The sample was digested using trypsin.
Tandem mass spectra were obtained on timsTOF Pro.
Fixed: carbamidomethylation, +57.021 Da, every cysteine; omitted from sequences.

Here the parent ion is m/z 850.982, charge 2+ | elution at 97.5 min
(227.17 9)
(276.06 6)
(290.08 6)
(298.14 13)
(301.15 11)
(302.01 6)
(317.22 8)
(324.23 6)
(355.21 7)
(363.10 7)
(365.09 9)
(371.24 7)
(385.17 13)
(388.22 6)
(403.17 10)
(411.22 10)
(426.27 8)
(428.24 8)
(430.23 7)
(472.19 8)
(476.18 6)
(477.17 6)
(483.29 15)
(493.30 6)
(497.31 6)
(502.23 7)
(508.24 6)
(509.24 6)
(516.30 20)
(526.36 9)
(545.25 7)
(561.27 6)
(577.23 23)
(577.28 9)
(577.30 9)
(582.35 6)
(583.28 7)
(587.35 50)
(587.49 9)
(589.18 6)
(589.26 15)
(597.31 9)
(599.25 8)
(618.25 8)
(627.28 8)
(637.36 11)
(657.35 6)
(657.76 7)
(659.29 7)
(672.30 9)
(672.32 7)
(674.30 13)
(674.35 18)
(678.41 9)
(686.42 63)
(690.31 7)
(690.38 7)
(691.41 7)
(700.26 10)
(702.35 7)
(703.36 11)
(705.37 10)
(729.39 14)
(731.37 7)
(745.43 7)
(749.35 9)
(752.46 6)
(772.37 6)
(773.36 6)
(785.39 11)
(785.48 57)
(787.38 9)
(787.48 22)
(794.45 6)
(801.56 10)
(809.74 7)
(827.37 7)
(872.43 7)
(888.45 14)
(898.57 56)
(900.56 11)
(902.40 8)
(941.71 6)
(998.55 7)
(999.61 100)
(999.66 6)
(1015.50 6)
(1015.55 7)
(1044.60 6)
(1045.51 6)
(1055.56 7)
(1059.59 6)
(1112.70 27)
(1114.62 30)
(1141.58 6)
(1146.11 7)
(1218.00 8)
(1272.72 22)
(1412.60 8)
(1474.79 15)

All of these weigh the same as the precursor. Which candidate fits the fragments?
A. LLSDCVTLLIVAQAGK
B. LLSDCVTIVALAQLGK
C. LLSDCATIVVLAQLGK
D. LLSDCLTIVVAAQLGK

D

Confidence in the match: very high
Fragment assignments: 317.22 = y3, 516.30 = y5, 587.35 = y6, 686.42 = y7, 785.48 = y8, 898.57 = y9, 999.61 = y10, 1112.70 = y11, 1272.72 = y12, 1474.79 = y14, 794.45 = y15^2+, 227.17 = b2, 589.26 = b5, 702.35 = b6, 1015.55 = b9, 1114.62 = b10, 428.24 = y4-17, 729.39 = y14-17^2+, 411.22 = b4-18, 785.39 = b7-18, 561.27 = a5, 674.35 = a6, 276.06 = internal DC, 363.10 = internal SDC, 476.18 = internal LSDC